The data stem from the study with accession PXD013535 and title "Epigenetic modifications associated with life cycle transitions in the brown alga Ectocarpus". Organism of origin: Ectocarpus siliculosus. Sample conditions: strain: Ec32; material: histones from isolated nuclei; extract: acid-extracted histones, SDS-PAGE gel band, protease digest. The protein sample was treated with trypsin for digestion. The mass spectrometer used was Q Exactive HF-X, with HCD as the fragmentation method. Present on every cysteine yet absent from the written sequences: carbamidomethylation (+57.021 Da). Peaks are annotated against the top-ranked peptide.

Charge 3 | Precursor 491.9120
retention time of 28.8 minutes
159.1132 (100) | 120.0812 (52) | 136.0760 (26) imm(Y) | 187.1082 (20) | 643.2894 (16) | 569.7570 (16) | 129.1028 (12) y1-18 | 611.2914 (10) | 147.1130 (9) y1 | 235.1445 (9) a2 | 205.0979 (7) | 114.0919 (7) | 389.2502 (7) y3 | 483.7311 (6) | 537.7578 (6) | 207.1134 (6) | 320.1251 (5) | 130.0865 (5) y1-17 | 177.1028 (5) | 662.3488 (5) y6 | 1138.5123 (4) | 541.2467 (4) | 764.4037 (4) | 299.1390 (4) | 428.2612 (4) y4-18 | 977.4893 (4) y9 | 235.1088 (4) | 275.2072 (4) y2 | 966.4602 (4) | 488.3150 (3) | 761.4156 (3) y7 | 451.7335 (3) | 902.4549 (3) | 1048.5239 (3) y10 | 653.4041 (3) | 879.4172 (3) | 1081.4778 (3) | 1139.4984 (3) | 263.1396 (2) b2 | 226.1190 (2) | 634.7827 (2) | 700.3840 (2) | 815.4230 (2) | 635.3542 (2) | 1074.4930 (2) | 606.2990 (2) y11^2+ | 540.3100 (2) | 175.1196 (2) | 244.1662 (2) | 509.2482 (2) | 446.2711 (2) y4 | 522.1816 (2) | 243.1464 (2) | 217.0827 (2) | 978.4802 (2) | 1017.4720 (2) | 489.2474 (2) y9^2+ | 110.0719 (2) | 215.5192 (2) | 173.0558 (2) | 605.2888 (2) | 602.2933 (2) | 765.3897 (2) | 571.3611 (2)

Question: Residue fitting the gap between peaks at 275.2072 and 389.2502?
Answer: Observed difference: 114.0430. Matching residue: asparagine (N). Residue mass: 114.0429.

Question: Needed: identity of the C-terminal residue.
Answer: K, lysine.

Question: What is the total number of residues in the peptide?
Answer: 13 amino acid residues.

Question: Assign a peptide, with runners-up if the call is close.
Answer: VYYASEVTDGNKK
Confidence: 99%
Probable co-eluting peptide: SVFGDSDEM[Oxidation]VNKK/3 at m/z 491.23, with b2 187.11, y4 488.32, y5 635.35, y8 966.46, y9 1081.48